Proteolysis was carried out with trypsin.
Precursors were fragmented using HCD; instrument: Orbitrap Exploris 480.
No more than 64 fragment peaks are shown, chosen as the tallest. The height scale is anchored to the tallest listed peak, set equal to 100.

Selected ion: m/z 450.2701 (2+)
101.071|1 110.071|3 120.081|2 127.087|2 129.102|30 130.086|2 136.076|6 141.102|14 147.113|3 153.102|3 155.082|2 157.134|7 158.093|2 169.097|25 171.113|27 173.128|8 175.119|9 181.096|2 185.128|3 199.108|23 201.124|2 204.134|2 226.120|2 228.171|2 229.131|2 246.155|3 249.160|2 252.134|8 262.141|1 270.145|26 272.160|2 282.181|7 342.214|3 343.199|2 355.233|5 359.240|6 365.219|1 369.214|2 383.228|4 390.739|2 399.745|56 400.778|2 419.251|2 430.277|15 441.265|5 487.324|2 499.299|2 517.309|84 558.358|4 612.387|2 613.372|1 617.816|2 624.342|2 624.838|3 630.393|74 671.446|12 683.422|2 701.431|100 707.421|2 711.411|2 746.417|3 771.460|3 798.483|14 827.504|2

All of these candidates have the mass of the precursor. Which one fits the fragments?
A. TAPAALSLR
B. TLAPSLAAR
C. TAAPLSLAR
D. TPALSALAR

Answer: D

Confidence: near certain
Peak labels:
141.102	int. PA-CO
157.134	int. AL-CO
158.093	y1-NH3
169.097	int. PA
171.113	a2
173.128	int. LS-CO
175.119	y1
181.096	b2-H2O
185.128	int. AL
199.108	b2
201.124	int. LS
229.131	y2-NH3
246.155	y2
252.134	b3-H2O
270.145	b3
272.160	int. ALS
282.181	int. PAL
342.214	y3-NH3
343.199	int. ALSA
355.233	a4
359.240	y3
365.219	b4-H2O
369.214	int. PALS
383.228	b4
390.739	y8-H2O++
399.745	y8++
430.277	y4
441.265	precursor-H2O++
499.299	y5-H2O
517.309	y5
612.387	y6-H2O
613.372	y6-NH3
630.393	y6
683.422	y7-H2O
701.431	y7
798.483	y8